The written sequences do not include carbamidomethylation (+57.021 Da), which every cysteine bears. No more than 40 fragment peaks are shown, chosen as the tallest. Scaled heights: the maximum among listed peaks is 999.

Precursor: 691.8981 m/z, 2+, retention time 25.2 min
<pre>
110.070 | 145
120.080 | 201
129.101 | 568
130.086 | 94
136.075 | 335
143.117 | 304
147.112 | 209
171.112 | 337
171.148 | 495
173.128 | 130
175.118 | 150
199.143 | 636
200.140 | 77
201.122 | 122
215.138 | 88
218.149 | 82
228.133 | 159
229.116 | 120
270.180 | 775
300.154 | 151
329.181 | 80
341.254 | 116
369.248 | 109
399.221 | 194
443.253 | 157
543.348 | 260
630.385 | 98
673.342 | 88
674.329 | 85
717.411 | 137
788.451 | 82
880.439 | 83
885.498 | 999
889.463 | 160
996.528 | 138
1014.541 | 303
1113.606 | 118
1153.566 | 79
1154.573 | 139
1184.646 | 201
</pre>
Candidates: {"VVAVEPASSPVLSK": "99%"}
PTMs: none
Elemental formula: C62H107N15O20
Theoretical neutral mass: 1381.7817 Da
Bonds covered: 9 of 13
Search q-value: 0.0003
Neutral mass: 1381.782 Da
Order not shown by the fragments: P10-S13
Fragment assignments: 147.11: y1 | 543.35: y5 | 630.39: y6 | 717.41: y7 | 788.45: y8 | 885.50: y9 | 443.25: y9(2+) | 1014.54: y10 | 1113.61: y11 | 1184.65: y12 | 199.14: b2 | 270.18: b3 | 369.25: b4 | 129.10: y1-18 | 130.09: y1-17 | 996.53: y10-18 | 171.15: a2 | 341.25: a4 | 143.12: int. VA-28 | 171.11: int. VA | 173.13: int. LS-28 | 201.12: int. LS | 229.12: int. VE | 300.15: int. AVE | 399.22: int. VAVE

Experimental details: Experimental condition: organism: human gut metagenome; material: feces (ex vivo cultured gut microbiota). Digestion protease: trypsin. Note that the data were acquired on Orbitrap Exploris 480 with HCD fragmentation.